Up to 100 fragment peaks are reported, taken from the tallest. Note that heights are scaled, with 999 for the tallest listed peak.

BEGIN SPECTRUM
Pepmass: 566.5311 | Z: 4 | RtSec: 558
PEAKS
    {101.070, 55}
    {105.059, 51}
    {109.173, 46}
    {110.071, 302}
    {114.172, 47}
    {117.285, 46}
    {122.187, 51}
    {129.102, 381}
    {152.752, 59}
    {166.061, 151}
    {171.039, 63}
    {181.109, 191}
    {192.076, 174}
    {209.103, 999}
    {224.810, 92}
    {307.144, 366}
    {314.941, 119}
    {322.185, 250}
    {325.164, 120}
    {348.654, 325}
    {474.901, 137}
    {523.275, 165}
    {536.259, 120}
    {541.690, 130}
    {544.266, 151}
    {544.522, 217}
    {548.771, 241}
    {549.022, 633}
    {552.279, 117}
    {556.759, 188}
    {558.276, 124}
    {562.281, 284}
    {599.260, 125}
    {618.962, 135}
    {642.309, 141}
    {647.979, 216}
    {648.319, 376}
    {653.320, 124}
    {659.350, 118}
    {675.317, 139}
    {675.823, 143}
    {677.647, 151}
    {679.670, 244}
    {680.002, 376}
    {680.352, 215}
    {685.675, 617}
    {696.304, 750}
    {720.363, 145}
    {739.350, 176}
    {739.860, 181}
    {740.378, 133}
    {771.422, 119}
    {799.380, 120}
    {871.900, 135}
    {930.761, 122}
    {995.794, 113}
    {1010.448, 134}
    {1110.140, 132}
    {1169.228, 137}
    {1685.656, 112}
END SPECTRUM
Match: AHLAQHQKTHTGEKPYEC[+57.0215]K (very strong)
Modifications: carbamidomethylation on C18
Formula: C97H151N31O30S
Precursor error: -0.5 ppm
Matched intensity: 53%
Cleavages seen: 10 of 18
Precursor neutral mass: 2262.095 Da
Order not fixed by the main ion series: A4-Q7, T9-T11, G12-E13, Y16-E17, C18-K19
Peak identities: Imm-Q 101.070; Imm-H 110.071; y1-H2O+ 129.102; a2+ 181.109; b2+ 209.103; y2+ 307.144; b3+ 322.185; y5++ 348.654; b14+++ 523.275; y18++++ 548.771; precursor-NH3++++ 562.281; y4+ 599.260; y16+++ 647.979; y16+++ 13C 648.319; y11++ 675.317; y11++ 13C 675.823; y17+++ 685.675; y5+ 696.304; b13++ 720.363; y12++ 739.350; y8+ 1010.448

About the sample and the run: The sample: run type: standard. Tandem mass spectra were obtained by HCD. These are synthetic peptides, not a digest.